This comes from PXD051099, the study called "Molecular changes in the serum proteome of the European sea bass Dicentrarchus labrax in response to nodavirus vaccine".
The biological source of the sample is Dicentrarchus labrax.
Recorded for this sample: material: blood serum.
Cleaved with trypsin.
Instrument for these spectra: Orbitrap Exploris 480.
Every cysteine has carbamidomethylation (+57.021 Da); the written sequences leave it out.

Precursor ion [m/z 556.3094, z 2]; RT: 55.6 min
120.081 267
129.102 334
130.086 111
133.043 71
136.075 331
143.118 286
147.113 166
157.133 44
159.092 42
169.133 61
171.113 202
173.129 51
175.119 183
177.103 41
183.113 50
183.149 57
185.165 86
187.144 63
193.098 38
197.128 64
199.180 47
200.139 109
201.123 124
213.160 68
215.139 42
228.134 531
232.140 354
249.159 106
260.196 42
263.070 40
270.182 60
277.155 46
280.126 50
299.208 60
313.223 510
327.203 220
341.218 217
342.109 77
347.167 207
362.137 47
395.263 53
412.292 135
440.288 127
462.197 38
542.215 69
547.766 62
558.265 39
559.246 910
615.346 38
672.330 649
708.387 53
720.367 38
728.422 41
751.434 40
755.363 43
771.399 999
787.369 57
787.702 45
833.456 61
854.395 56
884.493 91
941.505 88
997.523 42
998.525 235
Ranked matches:
1) LGGIVLPN[+0.9840]DGR - 99%
Molecular formula: C48H82N14O16
Precursor error: +0.8 ppm
Cleavages seen: 10 of 10
Protein: Integrin beta (LOC127368572, A0A8P4KA38)
Observed mass: 1110.604 Da
Residues whose order the peaks leave open: none
Labelled peaks:
a2 143.118
b2 171.113
y1 175.119
IV-CO internal 185.165
a3 200.139
IV internal 213.160
b3 228.134
y2 232.140
GIV internal 270.182
y5 2+ 280.126
a4 313.223
GGIV internal 327.203
b4 341.218
y3 347.167
a5 412.292
b5 440.288
y4 462.197
y5-NH3 542.215
y5 559.246
y6 672.330
y7 771.399
y9 941.505
y10 998.525